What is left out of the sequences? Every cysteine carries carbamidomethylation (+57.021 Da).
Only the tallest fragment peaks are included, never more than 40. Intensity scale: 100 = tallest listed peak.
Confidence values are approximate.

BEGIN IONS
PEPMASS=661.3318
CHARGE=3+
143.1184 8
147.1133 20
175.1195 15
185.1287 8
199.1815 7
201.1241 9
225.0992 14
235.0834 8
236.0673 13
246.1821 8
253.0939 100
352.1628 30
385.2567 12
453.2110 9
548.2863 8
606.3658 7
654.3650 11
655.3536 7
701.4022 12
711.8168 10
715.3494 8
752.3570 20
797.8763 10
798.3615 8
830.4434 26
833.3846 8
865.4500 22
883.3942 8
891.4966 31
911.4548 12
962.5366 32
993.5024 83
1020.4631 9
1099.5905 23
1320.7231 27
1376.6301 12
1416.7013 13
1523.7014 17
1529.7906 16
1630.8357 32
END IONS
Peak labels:
147.1133	y1 +K
246.1821	y2 +V
606.3658	y6
891.4966	y9 +GLD
962.5366	y10 +A
1099.5905	y11 +H
1416.7013	y14 +GEM
1529.7906	y15 +L
1630.8357	y16 +T
865.4500	y17²⁺ +V
253.0939	b2 +DH
352.1628	b3 +V
453.2110	b4 +T
752.3570	b7 +LGE
883.3942	b8 +M
1020.4631	b9 +H
1376.6301	b13
1523.7014	b14 +F
797.8763	b15²⁺ +A
833.3846	b16²⁺ +A
235.0834	b2-H2O
548.2863	b5-H2O
225.0992	a2
201.1241	VT internal
Match: DHVTLGEMHAGLDFAAAVK [very high]
Share of listed intensity explained: 64%; Bond coverage: 14 of 18; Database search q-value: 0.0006; From protein: Serine--tRNA ligase (serS, A0A7H8UIK7); Protein positions: 138-156; Order taken from the database: D1-H2, G6-E7, G11-D13

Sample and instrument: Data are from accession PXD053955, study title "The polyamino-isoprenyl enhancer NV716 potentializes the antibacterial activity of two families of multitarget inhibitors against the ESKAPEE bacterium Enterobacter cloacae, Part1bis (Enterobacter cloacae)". The sample comes from Enterobacter cloacae. Recorded for this sample: strain: ATCC 23355; material: cell lysate; extract: streptavidin enrichment of click-labelled proteins. The digesting enzyme was trypsin. Spectra were acquired on Q Exactive Plus. Note that fragments of known charge are reported as if singly charged.